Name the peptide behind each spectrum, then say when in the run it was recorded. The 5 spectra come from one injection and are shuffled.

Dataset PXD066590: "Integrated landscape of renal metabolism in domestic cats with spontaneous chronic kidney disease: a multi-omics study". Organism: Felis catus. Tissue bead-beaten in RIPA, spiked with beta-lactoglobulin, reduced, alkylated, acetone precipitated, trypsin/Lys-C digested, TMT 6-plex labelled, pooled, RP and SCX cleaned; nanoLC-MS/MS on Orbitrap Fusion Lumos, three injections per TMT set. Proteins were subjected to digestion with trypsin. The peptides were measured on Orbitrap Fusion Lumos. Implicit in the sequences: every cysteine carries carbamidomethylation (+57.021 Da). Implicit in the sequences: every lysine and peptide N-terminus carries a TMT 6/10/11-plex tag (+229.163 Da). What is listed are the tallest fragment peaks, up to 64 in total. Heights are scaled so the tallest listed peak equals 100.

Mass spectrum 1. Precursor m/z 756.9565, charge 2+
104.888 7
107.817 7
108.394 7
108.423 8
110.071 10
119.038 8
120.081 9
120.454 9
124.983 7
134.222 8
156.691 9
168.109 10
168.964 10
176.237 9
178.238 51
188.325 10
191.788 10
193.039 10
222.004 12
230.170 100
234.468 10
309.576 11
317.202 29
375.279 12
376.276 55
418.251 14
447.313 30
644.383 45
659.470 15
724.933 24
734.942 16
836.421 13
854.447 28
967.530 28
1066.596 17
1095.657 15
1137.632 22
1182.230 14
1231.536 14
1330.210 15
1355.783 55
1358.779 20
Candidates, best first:
* STFTSTIVAK: 99%
Explained peaks: 120.081 = Imm-F, 230.170 = cleaved tag, 317.202 = b1, 376.276 = y1, 418.251 = b2, 447.313 = y2, 659.470 = y4, 854.447 = b6, 967.530 = b7, 1066.596 = b8, 1095.657 = y8, 1137.632 = b9
Eluted at 77.9 min

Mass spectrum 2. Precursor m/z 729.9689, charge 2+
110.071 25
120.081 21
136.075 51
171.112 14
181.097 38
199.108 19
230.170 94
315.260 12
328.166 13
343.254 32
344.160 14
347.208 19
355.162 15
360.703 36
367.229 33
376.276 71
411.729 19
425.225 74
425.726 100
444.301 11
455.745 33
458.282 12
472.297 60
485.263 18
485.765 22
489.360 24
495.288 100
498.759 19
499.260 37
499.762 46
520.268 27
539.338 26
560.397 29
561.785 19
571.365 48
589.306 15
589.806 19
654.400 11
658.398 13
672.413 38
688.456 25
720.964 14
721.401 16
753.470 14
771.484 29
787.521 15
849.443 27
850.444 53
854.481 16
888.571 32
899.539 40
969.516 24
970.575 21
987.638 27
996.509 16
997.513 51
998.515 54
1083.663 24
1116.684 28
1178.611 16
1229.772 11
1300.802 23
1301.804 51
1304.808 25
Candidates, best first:
* LEVTVQALK: 99%
Explained peaks: 230.170 = cleaved tag, 315.260 = a1, 343.254 = b1, 376.276 = y1, 444.301 = a2, 472.297 = b2, 489.360 = y2, 560.397 = y3, 571.365 = b3, 654.400 = b4-H2O, 672.413 = b4, 688.456 = y4, 720.964 = precursor-H2O++, 753.470 = b5-H2O, 771.484 = b5, 787.521 = y5, 888.571 = y6, 899.539 = b6, 970.575 = b7, 987.638 = y7, 1083.663 = b8, 1116.684 = y8
Eluted at 114.1 min

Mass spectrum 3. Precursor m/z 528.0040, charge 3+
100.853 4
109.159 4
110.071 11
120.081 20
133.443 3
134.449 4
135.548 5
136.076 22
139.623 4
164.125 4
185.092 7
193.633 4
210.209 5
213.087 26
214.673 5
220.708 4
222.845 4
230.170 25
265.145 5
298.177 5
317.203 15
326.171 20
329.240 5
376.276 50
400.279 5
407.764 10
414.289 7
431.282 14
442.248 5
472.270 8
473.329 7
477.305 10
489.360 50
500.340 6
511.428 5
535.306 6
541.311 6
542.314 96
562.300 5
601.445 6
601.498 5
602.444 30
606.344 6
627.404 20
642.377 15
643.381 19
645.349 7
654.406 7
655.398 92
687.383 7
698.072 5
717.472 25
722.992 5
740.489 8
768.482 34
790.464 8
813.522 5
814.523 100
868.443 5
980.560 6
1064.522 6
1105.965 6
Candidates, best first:
* SPQILPDILK: 99%
Explained peaks: 185.092 = int PD-CO, 213.087 = int PD, 230.170 = cleaved tag, 317.203 = b1, 326.171 = int LPD, 376.276 = y1, 407.764 = y5++, 489.360 = y2, 542.314 = b3, 602.444 = y3, 627.404 = a4, 655.398 = b4, 717.472 = y4, 740.489 = a5, 768.482 = b5, 814.523 = y5, 980.560 = b7
Eluted at 133.8 min

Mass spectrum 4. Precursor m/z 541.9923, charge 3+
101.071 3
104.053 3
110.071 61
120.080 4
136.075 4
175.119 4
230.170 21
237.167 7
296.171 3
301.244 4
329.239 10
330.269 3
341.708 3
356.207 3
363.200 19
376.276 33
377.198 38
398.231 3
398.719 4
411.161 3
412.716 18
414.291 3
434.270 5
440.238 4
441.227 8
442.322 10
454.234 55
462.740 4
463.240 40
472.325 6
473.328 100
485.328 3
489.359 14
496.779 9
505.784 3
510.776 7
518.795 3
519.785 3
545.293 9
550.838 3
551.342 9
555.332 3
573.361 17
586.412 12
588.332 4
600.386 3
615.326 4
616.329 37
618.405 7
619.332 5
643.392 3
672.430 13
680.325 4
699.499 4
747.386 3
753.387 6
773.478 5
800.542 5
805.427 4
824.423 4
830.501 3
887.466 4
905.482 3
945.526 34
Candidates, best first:
* EWAHATIIPK: 99%
Explained peaks: 110.071 = Imm-H, 230.170 = cleaved tag, 237.167 = y2++, 376.276 = y1, 377.198 = b4++, 412.716 = b5++, 454.234 = b6-H2O++, 463.240 = b6++, 473.328 = y2, 510.776 = b7-H2O++, 519.785 = b7++, 545.293 = b2, 586.412 = y3, 588.332 = a3, 616.329 = b3, 699.499 = y4, 753.387 = b4, 800.542 = y5, 824.423 = b5
Eluted at 72.3 min

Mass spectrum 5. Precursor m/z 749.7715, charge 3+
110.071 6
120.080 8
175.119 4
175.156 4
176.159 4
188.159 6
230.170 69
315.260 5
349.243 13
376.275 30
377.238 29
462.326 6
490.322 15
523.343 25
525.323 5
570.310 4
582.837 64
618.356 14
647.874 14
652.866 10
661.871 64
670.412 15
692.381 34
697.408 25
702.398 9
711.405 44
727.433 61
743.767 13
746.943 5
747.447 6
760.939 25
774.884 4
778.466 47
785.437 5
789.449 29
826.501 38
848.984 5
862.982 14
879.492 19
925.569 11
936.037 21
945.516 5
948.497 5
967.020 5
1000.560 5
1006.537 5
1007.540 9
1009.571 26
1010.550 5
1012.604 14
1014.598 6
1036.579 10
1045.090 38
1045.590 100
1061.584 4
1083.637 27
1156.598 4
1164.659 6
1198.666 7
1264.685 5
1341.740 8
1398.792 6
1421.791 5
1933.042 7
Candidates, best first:
* FISDKDASVVGFFK: 99%
Explained peaks: 120.080 = Imm-F, 230.170 = cleaved tag, 349.243 = a1, 376.275 = y1, 377.238 = b1, 462.326 = a2, 490.322 = b2, 523.343 = y2, 525.323 = b5++, 582.837 = b6++, 618.356 = b7++, 652.866 = b8-H2O++, 661.871 = b8++, 670.412 = y3, 692.381 = b4, 702.398 = b9-H2O++, 711.405 = b9++, 727.433 = y4, 743.767 = precursor-H2O+++, 760.939 = b10++, 778.466 = y10++, 789.449 = b11++, 826.501 = y5, 862.982 = b12++, 879.492 = y12++, 925.569 = y6, 936.037 = y13++, 1012.604 = y7, 1083.637 = y8, 1164.659 = b6, 1198.666 = y9, 1421.791 = b9
Eluted at 139.1 min